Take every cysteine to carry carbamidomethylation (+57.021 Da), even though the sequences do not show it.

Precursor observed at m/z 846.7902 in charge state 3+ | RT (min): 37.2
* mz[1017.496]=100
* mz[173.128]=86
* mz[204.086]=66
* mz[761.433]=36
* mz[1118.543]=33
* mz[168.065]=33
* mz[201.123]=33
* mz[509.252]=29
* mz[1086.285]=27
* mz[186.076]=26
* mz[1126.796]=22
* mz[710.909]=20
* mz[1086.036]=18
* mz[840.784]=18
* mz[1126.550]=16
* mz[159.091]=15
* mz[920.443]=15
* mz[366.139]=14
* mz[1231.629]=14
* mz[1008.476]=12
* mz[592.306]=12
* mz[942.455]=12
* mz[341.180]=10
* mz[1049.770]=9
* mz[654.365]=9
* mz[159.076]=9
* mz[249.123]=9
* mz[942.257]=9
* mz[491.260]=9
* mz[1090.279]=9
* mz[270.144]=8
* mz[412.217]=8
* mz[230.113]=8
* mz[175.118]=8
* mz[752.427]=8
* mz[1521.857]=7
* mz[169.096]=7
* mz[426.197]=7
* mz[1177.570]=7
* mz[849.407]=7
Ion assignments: y4 at 491.260, y5 at 592.306, y7 at 849.407, y8 at 920.443, y9 at 1017.496, y9++ at 509.252, y10 at 1118.543, y11 at 1231.629, b2 at 201.123, b13++ at 654.365, b14++ at 710.909, b15 at 1521.857, b15++ at 761.433, b3-H2O at 270.144, b4-H2O at 341.180, b5-H2O at 412.217, b15-H2O++ at 752.427, a2 at 173.128, precursor-H2O+++ at 840.784, int SA at 159.076, int PA at 169.096, int QT at 230.113, int PAEQ at 426.197, Imm-W at 159.091
ID: SISAALEHKVSALLTPAEQTGTWK
Match confidence: 0.90
Theoretical neutral mass: 2537.3490 Da | Precursor error: -0.1 ppm | Bond coverage: 8 of 23 | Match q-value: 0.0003 | Measured neutral mass: 2537.349 Da | Residues whose order the peaks leave open: S1-I2, S3-L13, E18-Q19, G21-K24

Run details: Experimental condition: material: plasma. Protease: trypsin. These are HCD spectra.